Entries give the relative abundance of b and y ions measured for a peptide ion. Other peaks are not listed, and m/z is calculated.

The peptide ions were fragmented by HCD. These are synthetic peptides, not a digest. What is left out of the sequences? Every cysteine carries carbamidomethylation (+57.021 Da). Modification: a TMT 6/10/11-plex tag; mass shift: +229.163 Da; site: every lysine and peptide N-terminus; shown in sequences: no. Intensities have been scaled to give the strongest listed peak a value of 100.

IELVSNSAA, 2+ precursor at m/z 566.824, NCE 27
161.092 -- 21 y2
248.124 -- 7 y3
449.199 -- 2 y5
472.297 -- 5 b2
585.381 -- 32 b3
684.449 -- 100 b4
771.481 -- 32 b5
885.524 -- 22 b6
972.556 -- 20 b7

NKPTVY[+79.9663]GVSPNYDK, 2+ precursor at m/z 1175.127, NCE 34
344.213 -- 9 b1
376.276 -- 100 y1
491.303 -- 15 y2
654.366 -- 12 y3
701.471 -- 82 b2
768.409 -- 3 y4
798.524 -- 2 b3
848.447 -- 3 b11 2+
865.462 -- 41 y5
899.571 -- 6 b4
952.494 -- 19 y6
987.492 -- 4 b13 2+
998.640 -- 13 b5
1003.524 -- 6 y13 2+
1108.584 -- 8 y8
1241.670 -- 3 b6
1351.613 -- 4 y9
1648.782 -- 4 y12

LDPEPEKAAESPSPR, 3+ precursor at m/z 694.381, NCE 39
175.119 -- 8 y1
272.172 -- 7 y2
343.254 -- 15 b1
456.257 -- 7 y4
458.281 -- 100 b2
543.289 -- 23 y5
555.334 -- 2 b3
586.335 -- 10 y9 2+
634.369 -- 6 b7 2+
669.887 -- 5 b8 2+
672.331 -- 3 y6
684.377 -- 21 b4
699.383 -- 47 y11 2+
705.406 -- 6 b9 2+
743.368 -- 5 y7
763.904 -- 3 y12 2+
769.927 -- 12 b10 2+
812.431 -- 66 y13 2+
813.443 -- 19 b11 2+
814.405 -- 7 y8
861.969 -- 1 b12 2+
869.944 -- 6 y14 2+
905.485 -- 4 b13 2+
910.472 -- 2 b6
954.012 -- 3 b14 2+
1397.759 -- 2 y11

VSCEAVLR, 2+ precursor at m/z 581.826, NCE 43
175.119 -- 100 y1
288.203 -- 11 y2
329.239 -- 25 b1
387.271 -- 5 y3
416.271 -- 15 b2
458.309 -- 27 y4
576.301 -- 19 b3
587.351 -- 5 y5
705.344 -- 52 b4
747.382 -- 5 y6
776.381 -- 50 b5
834.414 -- 17 y7
875.449 -- 13 b6

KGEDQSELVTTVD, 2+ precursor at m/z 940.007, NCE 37
233.113 -- 4 y2
552.308 -- 15 b6 2+
587.428 -- 5 b1
616.830 -- 100 b7 2+
644.450 -- 1 b2
647.361 -- 1 y6
673.372 -- 54 b8 2+
722.906 -- 15 b9 2+
888.519 -- 6 b4
1016.578 -- 2 b5
1103.610 -- 1 b6
1232.652 -- 6 b7
1345.736 -- 3 b8

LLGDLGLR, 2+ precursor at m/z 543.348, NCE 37
175.119 -- 45 y1
288.203 -- 1 y2
343.254 -- 25 b1
345.224 -- 3 y3
456.338 -- 12 b2
458.309 -- 100 y4
513.360 -- 5 b3
573.336 -- 2 y5
628.387 -- 92 b4
630.357 -- 11 y6
741.471 -- 11 b5
743.441 -- 23 y7
798.492 -- 45 b6
911.576 -- 12 b7

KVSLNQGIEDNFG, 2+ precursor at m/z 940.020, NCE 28
223.108 -- 6 y2
337.151 -- 3 y3
452.178 -- 2 y4
564.861 -- 17 b6 2+
581.220 -- 3 y5
587.428 -- 12 b1
593.371 -- 51 b7 2+
649.913 -- 53 b8 2+
686.497 -- 9 b2
714.435 -- 51 b9 2+
751.326 -- 2 y7
771.948 -- 100 b10 2+
773.529 -- 6 b3
828.970 -- 85 b11 2+
879.384 -- 2 y8
886.613 -- 8 b4
902.504 -- 43 b12 2+
993.427 -- 1 y9
1000.656 -- 9 b5
1128.714 -- 8 b6
1185.736 -- 5 b7
1298.820 -- 7 b8
1427.862 -- 2 b9
1542.889 -- 1 b10